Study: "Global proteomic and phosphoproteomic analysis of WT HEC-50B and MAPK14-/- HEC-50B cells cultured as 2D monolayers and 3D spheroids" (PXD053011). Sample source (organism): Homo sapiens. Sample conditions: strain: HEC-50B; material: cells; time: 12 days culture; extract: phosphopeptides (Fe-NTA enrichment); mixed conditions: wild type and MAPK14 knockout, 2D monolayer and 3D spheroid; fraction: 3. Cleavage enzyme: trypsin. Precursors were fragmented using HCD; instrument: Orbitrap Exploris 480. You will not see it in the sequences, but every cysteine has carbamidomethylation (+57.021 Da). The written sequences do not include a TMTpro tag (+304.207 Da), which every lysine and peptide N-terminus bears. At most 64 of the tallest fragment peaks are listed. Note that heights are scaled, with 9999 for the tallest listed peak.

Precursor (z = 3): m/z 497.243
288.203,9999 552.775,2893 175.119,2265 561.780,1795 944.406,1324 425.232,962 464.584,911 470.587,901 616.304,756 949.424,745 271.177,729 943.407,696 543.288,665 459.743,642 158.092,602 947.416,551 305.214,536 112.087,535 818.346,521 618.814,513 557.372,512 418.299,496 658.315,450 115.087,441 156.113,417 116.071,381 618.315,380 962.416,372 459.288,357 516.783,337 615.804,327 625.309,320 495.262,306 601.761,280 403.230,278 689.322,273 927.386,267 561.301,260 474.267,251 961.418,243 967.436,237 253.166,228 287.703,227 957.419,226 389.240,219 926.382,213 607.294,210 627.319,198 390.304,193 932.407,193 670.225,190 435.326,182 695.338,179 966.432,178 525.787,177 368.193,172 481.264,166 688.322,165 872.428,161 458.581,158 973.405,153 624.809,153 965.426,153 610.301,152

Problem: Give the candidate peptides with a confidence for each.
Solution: LRCDS(+79.97)ADLR, probability 0.99

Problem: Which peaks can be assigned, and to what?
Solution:
mz,ion
112.087,imm R-NH3
158.092,y1-NH3
175.119,y1
271.177,y2-NH3
287.703,b2++
288.203,y2
305.214,intact tag
390.304,a1
403.230,y3
418.299,b1
425.232,b4++
459.743,b5-H3PO4++
464.584,prec-H3PO4+++
474.267,y4
495.262,b6-H3PO4++
543.288,y5-H3PO4
552.775,b7-H3PO4++
557.372,b2-NH3
601.761,b7++
818.346,y7-H3PO4

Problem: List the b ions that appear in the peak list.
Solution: b1, b2, b4 and b7.

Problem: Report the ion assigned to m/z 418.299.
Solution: For m/z 418.299, the assignment is b1: the first residue (L), charge 1+.

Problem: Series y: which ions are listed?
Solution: y1, y2, y3 and y4.

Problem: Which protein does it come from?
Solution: Bcl-2-associated transcription factor 1 (BCLAF1, Q9NYF8), residues 686 to 694.